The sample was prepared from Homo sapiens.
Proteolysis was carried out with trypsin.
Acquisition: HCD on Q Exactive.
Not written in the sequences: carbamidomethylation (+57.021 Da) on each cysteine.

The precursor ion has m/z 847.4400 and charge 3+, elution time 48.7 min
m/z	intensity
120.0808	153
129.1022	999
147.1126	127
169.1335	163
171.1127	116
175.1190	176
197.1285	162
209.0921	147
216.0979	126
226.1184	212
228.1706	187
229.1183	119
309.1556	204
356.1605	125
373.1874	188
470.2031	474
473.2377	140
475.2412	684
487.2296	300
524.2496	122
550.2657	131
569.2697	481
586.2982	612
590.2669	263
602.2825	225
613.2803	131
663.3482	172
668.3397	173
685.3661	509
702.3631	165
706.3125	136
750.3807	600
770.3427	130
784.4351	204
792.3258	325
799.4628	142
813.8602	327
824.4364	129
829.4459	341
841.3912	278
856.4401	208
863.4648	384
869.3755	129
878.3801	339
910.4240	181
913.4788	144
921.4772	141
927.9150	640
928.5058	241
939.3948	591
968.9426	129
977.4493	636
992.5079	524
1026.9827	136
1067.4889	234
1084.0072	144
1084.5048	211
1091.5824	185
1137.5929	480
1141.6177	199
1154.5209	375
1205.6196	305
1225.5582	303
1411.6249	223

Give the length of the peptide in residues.
Residue count: 22.

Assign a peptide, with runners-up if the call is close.
VKPVFEEPPNPTNVEISLQQM[Oxidation]K
Posterior probability: 99%

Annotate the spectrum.
120.08: imm F; 129.10: y1-H2O; 147.11: y1; 228.17: b2; 309.16: int. PPN; 473.24: int. PVFE; 524.25: int. PNPTN; 550.27: y4; 602.28: int. PVFEE; 663.35: y5; 702.36: y12²⁺; 750.38: y6; 799.46: y7-CH4SO; 824.44: y15-CH4SO²⁺; 829.45: b7; 856.44: y15²⁺; 863.46: y7; 928.51: y8-CH4SO; 992.51: y8; 1091.58: y9; 1137.59: b10; 1141.62: y10-CH4SO; 1205.62: y10

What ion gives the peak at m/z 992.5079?
The peak at m/z 992.5079 comes from y8, that is, the last 8 residues (EISLQQMK), charge 1+.

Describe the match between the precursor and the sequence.
theoretical_mz=847.4404; error=-0.4 ppm.

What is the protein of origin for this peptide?
Tropomodulin-2 (TMOD2, Q9NZR1), residues 172 to 193.